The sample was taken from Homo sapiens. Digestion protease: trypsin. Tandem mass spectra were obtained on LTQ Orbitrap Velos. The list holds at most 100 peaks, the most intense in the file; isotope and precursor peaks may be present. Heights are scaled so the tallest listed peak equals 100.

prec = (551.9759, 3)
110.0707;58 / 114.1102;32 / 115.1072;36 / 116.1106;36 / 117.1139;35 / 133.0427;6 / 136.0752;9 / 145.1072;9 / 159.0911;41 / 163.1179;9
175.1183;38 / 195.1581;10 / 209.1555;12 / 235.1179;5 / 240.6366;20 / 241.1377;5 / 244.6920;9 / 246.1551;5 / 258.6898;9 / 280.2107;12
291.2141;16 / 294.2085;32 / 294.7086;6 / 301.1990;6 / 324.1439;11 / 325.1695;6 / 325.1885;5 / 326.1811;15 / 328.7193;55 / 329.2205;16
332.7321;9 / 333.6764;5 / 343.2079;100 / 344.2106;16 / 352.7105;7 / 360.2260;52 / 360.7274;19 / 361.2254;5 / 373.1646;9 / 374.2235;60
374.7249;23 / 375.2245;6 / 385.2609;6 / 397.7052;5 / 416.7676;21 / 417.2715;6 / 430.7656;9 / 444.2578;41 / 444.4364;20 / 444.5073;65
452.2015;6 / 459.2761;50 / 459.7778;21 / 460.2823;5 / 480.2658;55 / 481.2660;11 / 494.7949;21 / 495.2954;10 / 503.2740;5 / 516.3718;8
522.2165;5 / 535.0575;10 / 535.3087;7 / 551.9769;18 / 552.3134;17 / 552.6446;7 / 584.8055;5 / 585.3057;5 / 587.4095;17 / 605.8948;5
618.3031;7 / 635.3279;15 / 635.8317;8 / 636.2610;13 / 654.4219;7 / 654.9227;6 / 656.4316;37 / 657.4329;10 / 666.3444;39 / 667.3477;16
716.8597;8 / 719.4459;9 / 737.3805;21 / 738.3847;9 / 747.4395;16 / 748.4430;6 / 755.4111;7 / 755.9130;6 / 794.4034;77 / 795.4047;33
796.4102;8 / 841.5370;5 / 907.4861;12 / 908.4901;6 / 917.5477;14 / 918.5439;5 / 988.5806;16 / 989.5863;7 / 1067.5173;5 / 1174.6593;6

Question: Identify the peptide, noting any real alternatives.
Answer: (itraq4)-K(itraq4)VAC(cam)IGAWHPAR (99%)

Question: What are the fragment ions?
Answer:
343.2079 y(3)
794.4034 y(7)
374.2235 b(4)^2+
110.0707 imm(H)
480.2658 y(4)
459.2761 b(6)^2+
159.0911 imm(W)
666.3444 y(5)
175.1183 y(1)
115.1072 reporter ion
116.1106 reporter ion
117.1139 reporter ion
795.4047 y(7) isotope
114.1102 reporter ion
294.2085 b(3)^2+
374.7249 b(4)^2+ isotope
459.7778 b(6)^2+ isotope
737.3805 y(6)
494.7949 b(7)^2+
240.6366 y(4)^2+
551.9769 p^3+
552.3134 p^3+ isotope
587.4095 b(3)
988.5806 b(7)
747.4395 b(4)
344.2106 y(3) isotope
667.3477 y(5) isotope
326.1811 y(3)-NH3
917.5477 b(6)
907.4861 y(8)
209.1555 b(1)^2+
481.2660 y(4) isotope
324.1439 int WH
495.2954 b(7)^2+ isotope
430.7656 b(5)^2+
145.1072 intact tag
258.6898 b(2)^2+
738.3847 y(6) isotope
719.4459 a(4)
516.3718 b(2)
796.4102 y(7) 2nd isotope
989.5863 b(7) isotope
552.6446 p^3+ 2nd isotope
294.7086 b(3)^2+ isotope
452.2015 int GAWH
748.4430 b(4) isotope
133.0427 imm(C(cam))
908.4901 y(8) isotope
375.2245 b(4)^2+ 2nd isotope
1174.6593 b(8)
333.6764 y(5)^2+
241.1377 y(4)^2+ isotope
918.5439 b(6) isotope
460.2823 b(6)^2+ 2nd isotope
235.1179 int HP
246.1551 y(2)
397.7052 y(7)^2+
1067.5173 y(9)